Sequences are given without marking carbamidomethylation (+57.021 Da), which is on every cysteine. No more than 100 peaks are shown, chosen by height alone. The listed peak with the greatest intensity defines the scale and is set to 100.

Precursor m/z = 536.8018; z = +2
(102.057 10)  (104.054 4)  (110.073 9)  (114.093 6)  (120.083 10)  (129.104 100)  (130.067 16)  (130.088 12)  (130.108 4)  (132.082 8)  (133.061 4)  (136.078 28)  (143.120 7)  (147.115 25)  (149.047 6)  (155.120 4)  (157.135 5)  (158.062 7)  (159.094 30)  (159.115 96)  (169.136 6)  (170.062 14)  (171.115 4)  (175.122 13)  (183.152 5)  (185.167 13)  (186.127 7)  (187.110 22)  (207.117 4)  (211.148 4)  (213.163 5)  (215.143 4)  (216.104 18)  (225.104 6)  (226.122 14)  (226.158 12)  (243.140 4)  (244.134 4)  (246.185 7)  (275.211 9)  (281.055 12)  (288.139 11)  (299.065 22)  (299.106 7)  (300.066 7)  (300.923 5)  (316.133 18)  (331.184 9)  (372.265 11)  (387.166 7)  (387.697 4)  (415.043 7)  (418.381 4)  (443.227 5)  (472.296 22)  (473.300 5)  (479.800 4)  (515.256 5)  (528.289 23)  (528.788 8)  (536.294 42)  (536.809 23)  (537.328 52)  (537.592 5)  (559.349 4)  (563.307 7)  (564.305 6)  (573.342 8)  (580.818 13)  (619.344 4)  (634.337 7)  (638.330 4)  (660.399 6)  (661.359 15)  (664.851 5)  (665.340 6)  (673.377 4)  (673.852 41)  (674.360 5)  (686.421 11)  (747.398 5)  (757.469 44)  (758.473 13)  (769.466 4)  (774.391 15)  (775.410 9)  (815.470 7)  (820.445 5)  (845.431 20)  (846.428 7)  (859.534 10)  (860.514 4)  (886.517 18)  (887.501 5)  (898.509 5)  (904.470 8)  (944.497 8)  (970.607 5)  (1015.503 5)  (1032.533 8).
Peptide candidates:
  WEALSNPKK (99%)
Modifications: none
Matched intensity: 29%
Protein: 6-phospho-beta-glucosidase (RAK27_03110, A0AAW9K2G9)
Location: 47-55
Protein's organism: Carnobacterium maltaromaticum
Order not fixed by the main ion series: S5-N6
Peak identities: 102.057 E immonium | 129.104 y1-H2O | 130.088 y1-NH3 | 130.108 y1-H2O isotope | 147.115 y1 | 159.094 W immonium | 275.211 y2 | 288.139 a2 | 316.133 b2 | 372.265 y3 | 528.289 parent-NH3^2 | 528.788 parent-NH3^2 isotope | 573.342 y5 | 686.421 y6 | 757.469 y7 | 758.473 y7 isotope | 886.517 y8

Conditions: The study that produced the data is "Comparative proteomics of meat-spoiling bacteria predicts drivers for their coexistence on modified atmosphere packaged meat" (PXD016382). Sample conditions: material: bacterial cells; medium: meat simulation medium; time: exponential growth phase. The proteins had been digested by trypsin. How were the spectra acquired? On Q Exactive HF-X, using HCD.